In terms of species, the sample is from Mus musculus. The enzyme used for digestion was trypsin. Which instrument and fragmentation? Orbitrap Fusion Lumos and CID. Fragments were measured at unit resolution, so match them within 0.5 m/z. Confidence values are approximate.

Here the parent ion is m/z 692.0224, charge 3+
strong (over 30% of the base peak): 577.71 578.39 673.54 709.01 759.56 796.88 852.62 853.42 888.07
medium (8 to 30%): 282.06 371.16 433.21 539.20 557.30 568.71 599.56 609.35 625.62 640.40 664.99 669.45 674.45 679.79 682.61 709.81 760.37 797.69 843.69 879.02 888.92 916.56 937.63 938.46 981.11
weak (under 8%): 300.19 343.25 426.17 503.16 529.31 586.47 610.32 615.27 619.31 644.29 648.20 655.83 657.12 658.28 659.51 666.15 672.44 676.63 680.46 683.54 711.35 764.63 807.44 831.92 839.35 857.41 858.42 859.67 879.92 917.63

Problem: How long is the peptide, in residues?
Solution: A total of 18 residues.

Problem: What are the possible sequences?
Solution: LSVAWTAQPDSFAHFQLR - 99%

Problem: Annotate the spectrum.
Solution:
759.56: y13^2
852.62: y14^2
888.07: y15^2
709.01: y12^2
673.54: y11^2
609.35: y10^2
937.63: y16^2
539.20: b5-H2O
625.62: y16^3
282.06: b3-H2O or y4^2
371.16: b4
557.30: b5
879.02: y15-H2O^2
640.40: b6-H2O
981.11: y17^2
568.71: y14^3
300.19: b3
839.35: b8-H2O
711.35: b7-H2O
857.41: b8

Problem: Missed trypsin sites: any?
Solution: It has none.

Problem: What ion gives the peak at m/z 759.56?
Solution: m/z 759.56, ion y13^2, the last 13 residues (TAQPDSFAHFQLR), charge 2+.

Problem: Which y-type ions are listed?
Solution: y10, y11, y12, y13, y14, y15, y16 and y17.